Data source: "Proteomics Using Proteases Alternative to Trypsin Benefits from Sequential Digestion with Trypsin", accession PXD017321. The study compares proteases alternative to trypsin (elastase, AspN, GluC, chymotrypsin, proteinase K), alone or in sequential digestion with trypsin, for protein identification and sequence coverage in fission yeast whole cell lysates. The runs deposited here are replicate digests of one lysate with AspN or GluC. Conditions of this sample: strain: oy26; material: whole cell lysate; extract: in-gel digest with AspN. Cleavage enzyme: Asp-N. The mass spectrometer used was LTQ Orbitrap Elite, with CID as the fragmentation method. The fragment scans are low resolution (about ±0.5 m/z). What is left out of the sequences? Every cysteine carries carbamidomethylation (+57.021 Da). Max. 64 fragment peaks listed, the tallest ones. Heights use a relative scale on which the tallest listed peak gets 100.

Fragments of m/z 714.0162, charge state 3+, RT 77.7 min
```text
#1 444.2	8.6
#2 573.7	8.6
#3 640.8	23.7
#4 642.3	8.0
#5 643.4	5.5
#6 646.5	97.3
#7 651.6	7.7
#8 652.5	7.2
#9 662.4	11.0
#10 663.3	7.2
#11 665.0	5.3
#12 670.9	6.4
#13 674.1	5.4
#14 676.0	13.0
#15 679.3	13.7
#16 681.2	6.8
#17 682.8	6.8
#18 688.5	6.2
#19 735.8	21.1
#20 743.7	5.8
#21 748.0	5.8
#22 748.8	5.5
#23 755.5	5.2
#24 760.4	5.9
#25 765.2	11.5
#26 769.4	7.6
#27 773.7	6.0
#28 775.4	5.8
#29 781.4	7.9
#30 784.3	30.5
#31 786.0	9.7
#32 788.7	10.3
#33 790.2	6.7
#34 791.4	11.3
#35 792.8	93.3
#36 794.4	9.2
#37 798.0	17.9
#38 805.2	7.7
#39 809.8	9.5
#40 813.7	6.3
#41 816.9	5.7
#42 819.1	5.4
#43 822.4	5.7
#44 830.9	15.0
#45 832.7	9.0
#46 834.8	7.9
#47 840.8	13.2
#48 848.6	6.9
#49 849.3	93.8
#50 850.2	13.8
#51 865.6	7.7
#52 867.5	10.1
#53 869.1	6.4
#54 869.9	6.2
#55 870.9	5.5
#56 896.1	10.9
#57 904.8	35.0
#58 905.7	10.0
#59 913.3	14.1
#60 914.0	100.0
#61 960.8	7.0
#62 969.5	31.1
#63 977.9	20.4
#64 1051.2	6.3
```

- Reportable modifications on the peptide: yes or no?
  None.

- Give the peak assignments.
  {"y(6)": 662.4, "y(7)": 791.4, "y(11)++": 642.3, "y(13)++": 735.8, "y(14)++": 792.8, "y(15)++": 849.3, "y(17)++": 977.9, "b(4)": 444.2, "b(14)++": 775.4, "b(15)++": 840.8, "b(16)-H2O++": 896.1, "b(16)++ or y(8)": 904.8}

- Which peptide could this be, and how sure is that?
  1. DAQELNGEHEILEAMKNKA	0.99